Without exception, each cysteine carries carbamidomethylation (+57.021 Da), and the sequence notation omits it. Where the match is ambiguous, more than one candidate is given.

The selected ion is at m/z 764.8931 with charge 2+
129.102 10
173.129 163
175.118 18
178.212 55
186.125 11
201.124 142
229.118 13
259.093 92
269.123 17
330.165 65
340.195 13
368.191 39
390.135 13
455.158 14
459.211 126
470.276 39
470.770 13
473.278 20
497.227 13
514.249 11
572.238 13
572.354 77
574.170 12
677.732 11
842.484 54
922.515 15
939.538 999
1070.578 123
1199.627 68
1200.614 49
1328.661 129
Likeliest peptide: TVEEMPGNVVANIR
Confidence: 0.99
Mods: none
Calculated mass: 1527.7715 Da
Share of listed intensity explained: 91%
Backbone bonds with an ion: 8 of 13
Species: Trichoplusia ni
Neutral mass: 1527.772 Da
Order not fixed by the main ion series: T1-V2, G7-V9, A11-I13
Matched peaks:
173.129	a2
175.118	y1
201.124	b2
229.118	int VE
259.093	int EE
269.123	int PGN
330.165	b3
368.191	int PGNV
390.135	int EEM
459.211	b4
470.276	y9++
473.278	y4
572.238	b5-H2O
572.354	y5
842.484	y8
922.515	y9-NH3
939.538	y9
1070.578	y10
1199.627	y11
1328.661	y12

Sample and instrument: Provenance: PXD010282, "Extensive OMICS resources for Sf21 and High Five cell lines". The study's record names Spodoptera frugiperda and Trichoplusia ni. Conditions of this sample: strain: High Five; material: cells; extract: tryptic peptides, high pH reversed-phase prefractionated; method: MaxQuant Andromeda peak list, HCD FTMS. Proteins were cut into peptides with trypsin. The peak lists were processed by MaxQuant, which moves fragments of known charge to their 1+ m/z.